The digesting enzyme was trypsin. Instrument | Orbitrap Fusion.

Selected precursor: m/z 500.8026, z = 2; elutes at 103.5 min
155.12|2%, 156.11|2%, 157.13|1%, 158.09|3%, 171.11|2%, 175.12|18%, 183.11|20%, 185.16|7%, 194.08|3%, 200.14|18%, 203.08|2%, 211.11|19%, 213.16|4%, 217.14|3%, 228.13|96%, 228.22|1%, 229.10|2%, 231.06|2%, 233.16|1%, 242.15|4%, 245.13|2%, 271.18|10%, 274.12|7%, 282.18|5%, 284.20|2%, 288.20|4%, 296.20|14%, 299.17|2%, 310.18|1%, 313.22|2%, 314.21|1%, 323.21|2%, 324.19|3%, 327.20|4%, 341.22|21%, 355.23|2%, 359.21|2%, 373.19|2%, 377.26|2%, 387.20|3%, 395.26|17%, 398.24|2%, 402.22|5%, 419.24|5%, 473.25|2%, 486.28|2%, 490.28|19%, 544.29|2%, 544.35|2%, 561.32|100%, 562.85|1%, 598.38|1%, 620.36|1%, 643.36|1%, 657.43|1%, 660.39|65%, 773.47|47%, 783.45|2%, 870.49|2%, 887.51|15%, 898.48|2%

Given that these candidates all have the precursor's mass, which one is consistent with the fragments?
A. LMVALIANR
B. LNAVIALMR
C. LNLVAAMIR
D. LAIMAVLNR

Option C: LNLVAAMIR. Series b and y, matched ions: 3 for A, 8 for B, 10 for C and 2 for D.

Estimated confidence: 99%
Marked peaks: 175.12 = y1; 288.20 = y2; 419.24 = y3; 490.28 = y4; 561.32 = y5; 660.39 = y6; 773.47 = y7; 887.51 = y8; 228.13 = b2; 341.22 = b3; 158.09 = y1-NH3; 271.18 = y2-NH3; 402.22 = y3-NH3; 473.25 = y4-NH3; 544.29 = y5-NH3; 643.36 = y6-NH3; 870.49 = y8-NH3; 211.11 = b2-NH3; 323.21 = b3-H2O; 324.19 = b3-NH3; 200.14 = a2; 313.22 = a3; 171.11 = internal-VA; 185.16 = internal-LV-CO; 203.08 = internal-AM; 213.16 = internal-LV; 217.14 = internal-MI-CO; 242.15 = internal-VAA; 245.13 = internal-MI; 274.12 = internal-AAM; 284.20 = internal-LVA; 327.20 = internal-NLV; 355.23 = internal-LVAA; 373.19 = internal-VAAM; 387.20 = internal-AAMI; 398.24 = internal-NLVA